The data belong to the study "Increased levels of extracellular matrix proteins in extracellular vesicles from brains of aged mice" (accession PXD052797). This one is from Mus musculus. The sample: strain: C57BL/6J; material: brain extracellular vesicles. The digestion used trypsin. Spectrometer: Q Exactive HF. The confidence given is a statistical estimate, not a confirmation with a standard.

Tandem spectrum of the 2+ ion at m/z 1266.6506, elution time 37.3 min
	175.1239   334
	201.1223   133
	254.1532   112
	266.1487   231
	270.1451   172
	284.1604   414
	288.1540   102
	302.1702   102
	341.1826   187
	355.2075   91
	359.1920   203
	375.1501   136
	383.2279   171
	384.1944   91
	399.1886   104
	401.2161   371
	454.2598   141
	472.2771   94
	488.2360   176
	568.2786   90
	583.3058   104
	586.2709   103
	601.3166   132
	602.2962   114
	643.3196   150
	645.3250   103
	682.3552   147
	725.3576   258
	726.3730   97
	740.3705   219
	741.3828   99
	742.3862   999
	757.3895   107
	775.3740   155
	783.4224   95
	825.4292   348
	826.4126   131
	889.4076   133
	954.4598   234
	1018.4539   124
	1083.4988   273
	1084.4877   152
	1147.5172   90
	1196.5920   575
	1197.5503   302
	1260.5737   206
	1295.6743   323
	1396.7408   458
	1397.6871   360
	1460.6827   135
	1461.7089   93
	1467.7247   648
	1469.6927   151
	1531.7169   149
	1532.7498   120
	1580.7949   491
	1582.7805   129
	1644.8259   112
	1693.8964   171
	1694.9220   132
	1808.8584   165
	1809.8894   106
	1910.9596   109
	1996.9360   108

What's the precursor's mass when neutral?
(m/z − 1.00728) × 2 = 2531.287 Da.

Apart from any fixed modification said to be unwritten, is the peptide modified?
Yep: oxidation on M17.

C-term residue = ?
Arginine (R)

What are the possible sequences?
1) LSTVASTDILATVLEEM(ox)PPFPER, probability 0.99

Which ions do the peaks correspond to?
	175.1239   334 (unknown)
	201.1223   133 (b2)
	254.1532   112 (unknown)
	266.1487   231 (unknown)
	270.1451   172 (STV-18 internal)
	284.1604   414 (b3-18)
	288.1540   102 (STV internal)
	302.1702   102 (b3)
	341.1826   187 (unknown)
	355.2075   91 (unknown)
	359.1920   203 (STVA internal)
	375.1501   136 (ASTD internal)
	383.2279   171 (b4-18)
	384.1944   91 (y3-17)
	399.1886   104 (unknown)
	401.2161   371 (y3)
	454.2598   141 (b5-18)
	472.2771   94 (b5)
	488.2360   176 (unknown)
	568.2786   90 (unknown)
	583.3058   104 (unknown)
	586.2709   103 (unknown)
	601.3166   132 (unknown)
	602.2962   114 (unknown)
	643.3196   150 (unknown)
	645.3250   103 (y5)
	682.3552   147 (unknown)
	725.3576   258 (y6-17)
	726.3730   97 (unknown)
	740.3705   219 (unknown)
	741.3828   99 (unknown)
	742.3862   999 (y6)
	757.3895   107 (unknown)
	775.3740   155 (b8)
	783.4224   95 (unknown)
	825.4292   348 (unknown)
	826.4126   131 (unknown)
	889.4076   133 (y7)
	954.4598   234 (y8-64)
	1018.4539   124 (y8)
	1083.4988   273 (y9-64)
	1084.4877   152 (unknown)
	1147.5172   90 (y9)
	1196.5920   575 (y10-64)
	1197.5503   302 (unknown)
	1260.5737   206 (y10)
	1295.6743   323 (unknown)
	1396.7408   458 (unknown)
	1397.6871   360 (unknown)
	1460.6827   135 (y12)
	1461.7089   93 (unknown)
	1467.7247   648 (unknown)
	1469.6927   151 (unknown)
	1531.7169   149 (y13)
	1532.7498   120 (unknown)
	1580.7949   491 (unknown)
	1582.7805   129 (unknown)
	1644.8259   112 (y14)
	1693.8964   171 (y15-64)
	1694.9220   132 (unknown)
	1808.8584   165 (unknown)
	1809.8894   106 (unknown)
	1910.9596   109 (unknown)
	1996.9360   108 (unknown)

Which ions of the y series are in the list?
y3, y5, y6, y7, y8, y9, y10, y12, y13 and y14.

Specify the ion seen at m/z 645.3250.
The ion observed at m/z 645.3250 is y5. It represents the last 5 residues (PFPER), charge 1+.

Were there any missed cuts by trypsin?
No.